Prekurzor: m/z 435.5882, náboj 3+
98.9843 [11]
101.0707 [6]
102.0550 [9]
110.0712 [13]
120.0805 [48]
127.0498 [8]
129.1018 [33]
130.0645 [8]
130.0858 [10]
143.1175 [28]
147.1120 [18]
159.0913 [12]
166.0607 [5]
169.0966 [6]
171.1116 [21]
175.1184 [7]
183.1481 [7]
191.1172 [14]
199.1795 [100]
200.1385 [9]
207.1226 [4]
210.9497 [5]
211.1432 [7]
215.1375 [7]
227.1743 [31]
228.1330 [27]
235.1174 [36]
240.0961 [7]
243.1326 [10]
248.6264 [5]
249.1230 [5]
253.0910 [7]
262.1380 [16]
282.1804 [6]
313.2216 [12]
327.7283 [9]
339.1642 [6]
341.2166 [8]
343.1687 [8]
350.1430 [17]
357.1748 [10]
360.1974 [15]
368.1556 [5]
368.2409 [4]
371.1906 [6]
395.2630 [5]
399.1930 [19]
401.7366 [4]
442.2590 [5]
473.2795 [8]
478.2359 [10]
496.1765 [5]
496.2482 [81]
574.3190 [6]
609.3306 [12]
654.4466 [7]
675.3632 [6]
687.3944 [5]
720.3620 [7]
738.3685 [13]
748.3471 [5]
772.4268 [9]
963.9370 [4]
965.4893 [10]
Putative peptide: LILGGIEIPHDK, probability 99%
PTMs: none | Error: -5.5 ppm | Matched intensity: 68% | Bonds covered: 8 of 11 | Protein: 2-C-methyl-D-erythritol 2,4-cyclodiphosphate synthase (ispF, A0A0K2GFY9) | Position in protein: 18-29 | Measured neutral mass: 1303.743 Da | Residues the ladder does not order: G4-I6
Fragment matches:
imm. E	102.0550
imm. H	110.0712
y1-H2O	129.1018
y1-NH3	130.0858
LG-CO internal	143.1175
y1	147.1120
LG internal	171.1116
IP-CO internal	183.1481
a2	199.1795
PH-CO internal	207.1226
IP internal	211.1432
IE-CO internal	215.1375
b2	227.1743
LGG internal	228.1330
PH internal	235.1174
IE internal	243.1326
y4++	248.6264
HD internal	253.0910
y2	262.1380
ILGG internal	341.2166
PHD internal	350.1430
GGIE internal	357.1748
y10+++	360.1974
y3	399.1930
y4-H2O	478.2359
y4	496.2482
y5	609.3306
y6-H2O	720.3620
y6	738.3685
y9	965.4893

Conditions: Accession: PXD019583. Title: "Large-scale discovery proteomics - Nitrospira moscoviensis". Sample organism: Nitrospira moscoviensis. Sample conditions: run type: fraction series; strain: M-1; genome: NZ_CP011801.1; material: cells; medium: NOB mineral salts medium with nitrite; setting: membrane bioreactor, steady state; extract: soluble protein fraction, high pH reversed-phase fractionated; fraction: high pH fraction 6. The protease used was trypsin. What were the spectra measured on? Q Exactive.